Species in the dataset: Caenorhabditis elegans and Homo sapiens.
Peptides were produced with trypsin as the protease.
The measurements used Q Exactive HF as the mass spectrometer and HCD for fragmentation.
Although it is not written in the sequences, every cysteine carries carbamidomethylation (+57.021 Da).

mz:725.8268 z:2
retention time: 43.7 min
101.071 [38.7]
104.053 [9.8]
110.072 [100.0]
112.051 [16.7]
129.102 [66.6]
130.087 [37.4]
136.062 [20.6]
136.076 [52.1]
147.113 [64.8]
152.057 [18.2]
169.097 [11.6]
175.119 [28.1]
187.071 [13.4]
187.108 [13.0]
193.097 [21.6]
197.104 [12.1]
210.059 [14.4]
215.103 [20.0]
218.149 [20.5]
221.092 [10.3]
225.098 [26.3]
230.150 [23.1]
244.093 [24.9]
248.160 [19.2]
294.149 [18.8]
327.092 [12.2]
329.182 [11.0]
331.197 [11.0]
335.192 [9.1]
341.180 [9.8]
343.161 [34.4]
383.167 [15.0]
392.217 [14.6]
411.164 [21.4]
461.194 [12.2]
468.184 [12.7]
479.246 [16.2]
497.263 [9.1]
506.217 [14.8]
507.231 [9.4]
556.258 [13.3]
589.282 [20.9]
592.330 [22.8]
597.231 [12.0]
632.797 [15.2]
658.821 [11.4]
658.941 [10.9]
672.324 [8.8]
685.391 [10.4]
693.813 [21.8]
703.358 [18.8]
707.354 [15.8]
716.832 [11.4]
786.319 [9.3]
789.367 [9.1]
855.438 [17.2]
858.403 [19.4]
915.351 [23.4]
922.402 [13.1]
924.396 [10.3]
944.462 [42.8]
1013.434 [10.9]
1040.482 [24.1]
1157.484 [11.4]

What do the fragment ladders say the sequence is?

Precursor: m/z 725.8268; charge: 2+; neutral mass: 1449.639 Da.

With water plus a proton (19.018) as the starting point, the y ladder from the C-terminus reads:
y1 147.113: +128.095 = K
y2 248.160: +101.047 = T
y3 335.192: +87.032 = S
y4 392.217: +57.025 = G
y5 479.246: +87.029 = S
y6 592.330: +113.084 = L/I
y7 707.354: +115.024 = a mass that would fit D
y(n) 1040.482: +333.128 = maybe F + W, or M(+15.99) + W; order not shown
Last y ion to MH+: 410.16 = unidentified residues

Beginning at a proton (1.007), read the b ions from the N-terminus:
b(n) 187.071: +186.064 = maybe W, or A + D, or E + G; order not shown
b(n) 411.164: +224.093 = maybe H + S; order not shown
b(n) 468.184: +57.020 = G
b(n) 597.231: +129.047 = E

Between the cleavages of b 597.231 and y 707.354, by the precursor mass: 147.07 = F

What the steps support is (186.064 Da)(224.093 Da)GEF(115.024 Da)LSGSTK; they leave the rest open. Each L may be isoleucine.

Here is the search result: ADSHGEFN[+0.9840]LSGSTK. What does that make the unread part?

The gap of 186.064 is AD, calculated 186.064.
The gap of 224.093 is SH, calculated 224.091.
The gap of 115.024 is N[+0.9840], calculated 115.027.
Peptide mass: 1449.637 Da (calculated).

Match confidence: very high, 99%
Marked peaks:
| m/z | ion |
|---|---|
| 110.072 | Imm-H |
| 129.102 | y1-H2O |
| 130.087 | y1-NH3 |
| 147.113 | y1 |
| 187.071 | b2 |
| 230.150 | y2-H2O |
| 248.160 | y2 |
| 335.192 | y3 |
| 383.167 | a4 |
| 392.217 | y4 |
| 411.164 | b4 |
| 468.184 | b5 |
| 479.246 | y5 |
| 589.282 | y11 2+ |
| 592.330 | y6 |
| 597.231 | b6 |
| 632.797 | y12 2+ |
| 707.354 | y7 |
| 716.832 | parent-H2O 2+ |
| 1040.482 | y10 |